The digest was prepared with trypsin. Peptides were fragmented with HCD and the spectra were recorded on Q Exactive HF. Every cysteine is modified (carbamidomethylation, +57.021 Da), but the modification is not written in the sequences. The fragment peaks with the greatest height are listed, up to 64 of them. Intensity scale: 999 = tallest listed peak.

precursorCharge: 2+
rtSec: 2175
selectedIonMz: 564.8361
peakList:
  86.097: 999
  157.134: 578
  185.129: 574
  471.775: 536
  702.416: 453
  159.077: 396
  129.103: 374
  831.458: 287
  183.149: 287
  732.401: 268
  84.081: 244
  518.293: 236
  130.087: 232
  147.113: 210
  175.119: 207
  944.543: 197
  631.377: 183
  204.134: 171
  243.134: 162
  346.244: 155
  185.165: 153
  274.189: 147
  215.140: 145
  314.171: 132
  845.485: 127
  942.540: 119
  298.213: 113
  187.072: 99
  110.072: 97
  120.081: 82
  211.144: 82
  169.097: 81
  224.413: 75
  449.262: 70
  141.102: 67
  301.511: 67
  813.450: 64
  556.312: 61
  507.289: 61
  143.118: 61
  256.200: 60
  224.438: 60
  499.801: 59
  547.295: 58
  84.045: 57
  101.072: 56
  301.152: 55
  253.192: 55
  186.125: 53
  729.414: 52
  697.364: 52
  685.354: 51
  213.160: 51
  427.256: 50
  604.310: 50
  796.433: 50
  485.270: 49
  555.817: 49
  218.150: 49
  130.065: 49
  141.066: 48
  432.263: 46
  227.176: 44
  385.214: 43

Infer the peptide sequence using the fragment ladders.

With a charge of 2+, the precursor at m/z 564.8361 amounts to 1127.658 Da as a neutral molecule.

We read the y series from the C-terminus, starting from water plus a proton (19.018):
y1 147.113: +128.095 = K
y2 218.150: +71.037 = A
y3 346.244: +128.094 = K
y5 518.293: +172.049 = possibly D + G
y6 631.377: +113.084 = L/I
y7 702.416: +71.039 = A
y8 831.458: +129.042 = E
y9 944.543: +113.085 = L/I
Going from the last y ion to the whole peptide (MH+): 184.12 = possibly A + L/I

Series: b; read from: N-terminus; start: a proton (1.007):
b2 185.129: +184.122 = possibly A + L/I
b3 298.213: +113.084 = L/I
b4 427.256: +129.043 = E

Sequence with mass gaps: [gap 184.122]LEAL[gap 172.049]KAK. Mass does not tell L from I, so L stands for either.

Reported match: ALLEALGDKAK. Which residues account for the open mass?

The gap of 184.122 is AL, calculated 184.121.
The gap of 172.049 is GD, calculated 172.048.
Peptide mass: 1127.655 Da (calculated).

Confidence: 99%
What each peak is: 84.045 [imm. E-18]; 84.081 [imm. K-17]; 86.097 [imm. L/I]; 129.103 [y1-18]; 130.087 [y1-17]; 147.113 [y1]; 157.134 [a2]; 185.129 [b2]; 215.140 [LE-28 internal]; 218.150 [y2]; 227.176 [LL internal]; 243.134 [LE internal]; 298.213 [b3]; 301.152 [GDK internal]; 314.171 [LEA internal]; 346.244 [y3]; 427.256 [b4]; 518.293 [y5]; 631.377 [y6]; 702.416 [y7]; 813.450 [y8-18]; 831.458 [y8]; 944.543 [y9]